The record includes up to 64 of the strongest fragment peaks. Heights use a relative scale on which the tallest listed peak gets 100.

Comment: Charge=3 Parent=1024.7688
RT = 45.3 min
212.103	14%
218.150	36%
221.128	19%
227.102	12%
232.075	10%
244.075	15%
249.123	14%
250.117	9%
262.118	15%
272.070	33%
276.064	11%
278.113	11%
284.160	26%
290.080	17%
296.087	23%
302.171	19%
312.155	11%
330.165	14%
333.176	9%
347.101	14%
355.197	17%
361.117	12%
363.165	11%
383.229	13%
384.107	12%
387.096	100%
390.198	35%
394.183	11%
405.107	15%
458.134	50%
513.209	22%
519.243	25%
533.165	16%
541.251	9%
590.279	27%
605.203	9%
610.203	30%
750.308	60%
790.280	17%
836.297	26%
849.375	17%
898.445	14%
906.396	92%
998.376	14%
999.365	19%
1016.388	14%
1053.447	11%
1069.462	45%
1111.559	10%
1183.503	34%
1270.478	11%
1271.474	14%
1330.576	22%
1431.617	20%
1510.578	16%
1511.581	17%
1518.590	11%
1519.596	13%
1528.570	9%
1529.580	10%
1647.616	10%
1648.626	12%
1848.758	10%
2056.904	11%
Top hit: EC(cam)DAFNAAHPNWDITFNYGVC(cam)AEGDAK
Estimated confidence: confident
PTMs: carbamidomethylation on C2 and carbamidomethylation on C21; Elemental formula: C133H186N36O45S2; Intensity explained: 73%; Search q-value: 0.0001
Peak assignments: 212.10 -> internal PN; 218.15 -> y2; 221.13 -> internal TF-CO; 232.08 -> internal C(cam)A; 249.12 -> internal TF; 250.12 -> internal NY-CO; 262.12 -> internal FN; 272.07 -> b2-H2O; 276.06 -> internal C(cam)D; 278.11 -> internal NY; 290.08 -> b2; 312.16 -> internal DIT-H2O; 330.17 -> internal DIT; 333.18 -> y3; 347.10 -> internal C(cam)DA; 361.12 -> internal C(cam)AE; 363.17 -> internal TFN; 387.10 -> b3-H2O; 390.20 -> y4; 394.18 -> internal NAAH; 405.11 -> b3; 458.13 -> b4-H2O; 513.21 -> internal PNWD; 519.24 -> y5; 590.28 -> y6; 605.20 -> b5-H2O; 750.31 -> y7; 790.28 -> b7-H2O; 849.38 -> y8; 906.40 -> y9; 998.38 -> b9-H2O; 999.37 -> b9-NH3; 1016.39 -> b9; 1069.46 -> y10; 1183.50 -> y11; 1330.58 -> y12; 1431.62 -> y13; 1510.58 -> b13-H2O; 1511.58 -> b13-H2O iso1; 2056.90 -> y18

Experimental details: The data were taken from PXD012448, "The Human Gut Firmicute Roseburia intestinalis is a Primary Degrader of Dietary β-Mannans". The sample under study is from Roseburia intestinalis L1-82. Experimental condition: strain: L1-82; genome: PRJNA30005; medium: YCFA with 0.5% glucose; time: mid-exponential phase. Proteins were cut into peptides with trypsin. Precursors were fragmented using HCD; instrument: Q Exactive.